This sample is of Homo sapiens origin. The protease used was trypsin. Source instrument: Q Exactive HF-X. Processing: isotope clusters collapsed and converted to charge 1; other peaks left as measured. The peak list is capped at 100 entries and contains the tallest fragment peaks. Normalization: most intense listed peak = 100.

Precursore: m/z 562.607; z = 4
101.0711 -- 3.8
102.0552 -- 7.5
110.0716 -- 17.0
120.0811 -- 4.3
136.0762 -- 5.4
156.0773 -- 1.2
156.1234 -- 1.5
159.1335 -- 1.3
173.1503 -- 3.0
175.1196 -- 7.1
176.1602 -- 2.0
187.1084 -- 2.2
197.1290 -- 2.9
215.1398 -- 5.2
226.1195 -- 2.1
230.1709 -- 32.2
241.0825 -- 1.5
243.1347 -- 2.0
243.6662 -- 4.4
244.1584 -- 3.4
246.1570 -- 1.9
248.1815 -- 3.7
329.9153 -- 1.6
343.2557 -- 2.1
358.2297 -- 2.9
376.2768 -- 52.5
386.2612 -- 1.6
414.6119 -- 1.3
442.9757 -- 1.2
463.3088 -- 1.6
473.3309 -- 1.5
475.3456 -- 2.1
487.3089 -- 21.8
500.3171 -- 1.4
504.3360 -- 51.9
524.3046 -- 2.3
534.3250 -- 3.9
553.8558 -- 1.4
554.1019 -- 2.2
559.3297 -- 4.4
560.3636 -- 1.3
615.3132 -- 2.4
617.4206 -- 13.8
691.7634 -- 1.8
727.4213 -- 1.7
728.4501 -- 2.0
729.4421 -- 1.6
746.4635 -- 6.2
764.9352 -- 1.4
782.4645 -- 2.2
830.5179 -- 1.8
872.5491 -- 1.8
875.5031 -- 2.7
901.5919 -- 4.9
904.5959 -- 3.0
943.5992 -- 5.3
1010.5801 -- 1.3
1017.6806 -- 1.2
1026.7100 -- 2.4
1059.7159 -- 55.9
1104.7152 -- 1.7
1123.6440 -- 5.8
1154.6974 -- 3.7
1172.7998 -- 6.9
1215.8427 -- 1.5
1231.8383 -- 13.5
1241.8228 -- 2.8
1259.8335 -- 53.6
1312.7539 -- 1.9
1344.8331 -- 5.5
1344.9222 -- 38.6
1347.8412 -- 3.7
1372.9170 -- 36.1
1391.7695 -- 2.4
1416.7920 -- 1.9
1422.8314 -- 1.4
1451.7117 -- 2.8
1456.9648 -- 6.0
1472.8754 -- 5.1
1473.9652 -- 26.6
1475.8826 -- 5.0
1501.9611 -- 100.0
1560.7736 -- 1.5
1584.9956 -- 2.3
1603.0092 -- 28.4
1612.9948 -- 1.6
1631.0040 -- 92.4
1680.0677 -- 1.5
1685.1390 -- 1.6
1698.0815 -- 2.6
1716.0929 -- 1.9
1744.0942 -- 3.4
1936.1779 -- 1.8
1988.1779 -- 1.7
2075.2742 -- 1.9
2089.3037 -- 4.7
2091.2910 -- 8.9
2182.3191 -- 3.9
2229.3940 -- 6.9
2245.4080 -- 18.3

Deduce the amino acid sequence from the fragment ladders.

The neutral mass of the precursor (m/z 562.607, 4+) is 2246.399 Da.

y ladder, starting at 19.018 for water plus a proton, read from the C-terminus:
y1 376.2768: +357.2590 = K(+229.16)
y2 504.3360: +128.0592 = Q
y3 617.4206: +113.0846 = L/I
y4 746.4635: +129.0429 = E
y5 875.5031: +129.0396 = E
Taking the last y ion from MH+ leaves 1371.90 = an unassigned stretch

b series, read from the N-terminus, starting from a proton (1.007):
b? 1059.7159: +1058.7086 = an unassigned stretch
b? 1172.7998: +113.0839 = L/I
b? 1259.8335: +87.0337 = S
b? 1372.9170: +113.0835 = L/I
b? 1501.9611: +129.0441 = E
b? 1631.0040: +129.0429 = E
b? 1744.0942: +113.0902 = L/I
From the final b ion to the whole peptide (MH+ minus water): 485.30 = a gap that fits K(+229.16) + Q (order open)

From these steps alone: (1058.7086 Da)LSLEELQK[TMT6plex]. Any L could be I.

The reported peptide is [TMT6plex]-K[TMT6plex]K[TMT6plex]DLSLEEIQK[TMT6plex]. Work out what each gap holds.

1058.7086 Da is [TMT6plex]-K[TMT6plex]K[TMT6plex]D, whose residues add up to 1058.706.
Its calculated mass is 2246.402 Da, and the precursor gives 2246.399.

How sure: near certain
Fragment assignments: [(101.0711, "immonium Q"), (102.0552, "immonium E"), (215.1398, "int LE-CO"), (230.1709, "intact tag"), (243.1347, "int LE"), (244.1584, "y2-NH3++"), (376.2768, "y1"), (487.3089, "y2-NH3"), (504.3360, "y2"), (617.4206, "y3"), (728.4501, "y4-H2O"), (729.4421, "y4-NH3"), (746.4635, "y4"), (872.5491, "b9++"), (875.5031, "y5"), (1059.7159, "b3"), (1172.7998, "b4"), (1231.8383, "a5"), (1241.8228, "b5-H2O"), (1259.8335, "b5"), (1344.9222, "a6"), (1372.9170, "b6"), (1473.9652, "a7"), (1501.9611, "b7"), (1603.0092, "a8"), (1612.9948, "b8-H2O"), (1631.0040, "b8"), (1716.0929, "a9"), (1744.0942, "b9")]